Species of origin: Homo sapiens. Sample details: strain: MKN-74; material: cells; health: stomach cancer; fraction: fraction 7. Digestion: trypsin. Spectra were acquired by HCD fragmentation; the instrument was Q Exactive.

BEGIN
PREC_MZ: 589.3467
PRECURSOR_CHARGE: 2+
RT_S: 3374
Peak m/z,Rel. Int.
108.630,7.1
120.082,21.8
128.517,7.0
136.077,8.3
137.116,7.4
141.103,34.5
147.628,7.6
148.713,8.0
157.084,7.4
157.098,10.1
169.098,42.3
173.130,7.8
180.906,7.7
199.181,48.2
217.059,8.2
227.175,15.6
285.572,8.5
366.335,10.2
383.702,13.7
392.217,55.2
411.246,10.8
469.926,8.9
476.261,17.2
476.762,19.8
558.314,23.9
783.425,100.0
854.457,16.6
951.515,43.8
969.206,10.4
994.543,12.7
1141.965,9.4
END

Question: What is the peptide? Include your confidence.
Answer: ILPAPQFGAQK(+8.01) (firm, 99%)

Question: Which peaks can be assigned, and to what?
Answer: y4 at 411.246, y5 at 558.314, y7 at 783.425, y7^2 at 392.217, y8 at 854.457, y9 at 951.515, y9^2 at 476.261, b2 at 227.175, y1-H2O at 137.116, y7-NH3^2 at 383.702, a2 at 199.181, internal PA-CO at 141.103, internal PA at 169.098, F immonium at 120.082, y9^2 iso1 at 476.762

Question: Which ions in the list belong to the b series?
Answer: b2.